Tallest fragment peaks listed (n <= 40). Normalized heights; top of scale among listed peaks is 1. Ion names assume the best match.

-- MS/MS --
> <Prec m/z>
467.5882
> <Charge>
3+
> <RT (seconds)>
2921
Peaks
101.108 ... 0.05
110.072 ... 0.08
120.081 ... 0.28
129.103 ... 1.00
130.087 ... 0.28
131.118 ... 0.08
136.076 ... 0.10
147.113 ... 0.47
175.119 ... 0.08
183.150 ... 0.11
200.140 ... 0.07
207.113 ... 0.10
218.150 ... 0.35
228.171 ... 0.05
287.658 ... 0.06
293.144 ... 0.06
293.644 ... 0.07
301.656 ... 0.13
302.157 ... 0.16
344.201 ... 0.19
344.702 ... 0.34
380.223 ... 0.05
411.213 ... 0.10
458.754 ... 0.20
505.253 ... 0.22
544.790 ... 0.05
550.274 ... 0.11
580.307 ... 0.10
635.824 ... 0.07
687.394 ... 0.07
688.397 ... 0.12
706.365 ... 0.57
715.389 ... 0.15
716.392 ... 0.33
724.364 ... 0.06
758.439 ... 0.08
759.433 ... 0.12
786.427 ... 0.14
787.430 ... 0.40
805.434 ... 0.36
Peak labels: 175.12 [y1 +R] | 758.44 [y6] | 544.79 [y9++ +SEN] | 580.31 [y10++ +A] | 635.82 [y11-NH3++] | 101.11 [Imm-K]
Top hit: LQASENDLLNKR
Confidence in the match: 0.90
Elemental formula: C58H101N19O21 | Theoretical neutral mass: 1399.7419 Da | Precursor mass error: +0.6 ppm | Intensity explained: 6% | Protein match: TBC1 domain family member 1 (Tbc1d1, Q60949) | Position in protein: 831-842 | Measured neutral mass: 1399.743 Da

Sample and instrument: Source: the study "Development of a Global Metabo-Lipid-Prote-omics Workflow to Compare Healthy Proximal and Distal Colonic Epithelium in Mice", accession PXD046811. Sample: Mus musculus. Recorded for this sample: genotype: wild type; health: healthy. Peptides were generated by digestion with trypsin. Fragment spectra were generated by HCD and measured on Q Exactive HF-X.